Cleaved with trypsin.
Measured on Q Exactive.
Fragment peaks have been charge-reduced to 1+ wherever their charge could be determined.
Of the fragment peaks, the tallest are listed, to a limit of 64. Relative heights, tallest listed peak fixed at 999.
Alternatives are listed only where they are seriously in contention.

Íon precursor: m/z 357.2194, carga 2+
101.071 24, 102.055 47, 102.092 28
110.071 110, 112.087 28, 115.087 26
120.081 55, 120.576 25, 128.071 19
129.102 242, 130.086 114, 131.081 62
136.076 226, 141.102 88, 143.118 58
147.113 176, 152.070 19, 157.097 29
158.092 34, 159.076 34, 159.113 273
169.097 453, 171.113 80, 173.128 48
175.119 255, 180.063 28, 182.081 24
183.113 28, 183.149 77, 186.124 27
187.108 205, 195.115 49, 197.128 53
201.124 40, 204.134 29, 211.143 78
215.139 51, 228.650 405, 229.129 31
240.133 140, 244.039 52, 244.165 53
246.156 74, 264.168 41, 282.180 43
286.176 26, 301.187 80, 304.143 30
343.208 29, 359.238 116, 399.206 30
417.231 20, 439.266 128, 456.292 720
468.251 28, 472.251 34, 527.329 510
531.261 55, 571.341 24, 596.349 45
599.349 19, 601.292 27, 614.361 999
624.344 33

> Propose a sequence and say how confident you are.
  VSAPLAR - high

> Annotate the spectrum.
112.087 Imm-R-NH3 | 131.081 internal SA-CO | 158.092 y(1)-NH3 | 159.076 internal SA | 159.113 a(2) | 169.097 b(2)-H2O | 175.119 y(1) | 183.149 internal PL-CO | 187.108 b(2) | 211.143 internal PL | 228.650 y(4) 2+ | 229.129 y(2)-NH3 | 240.133 b(3)-H2O | 246.156 y(2) | 264.168 y(5) 2+ | 282.180 internal APL | 359.238 y(3) | 439.266 y(4)-NH3 | 456.292 y(4) | 527.329 y(5) | 596.349 y(6)-H2O | 614.361 y(6)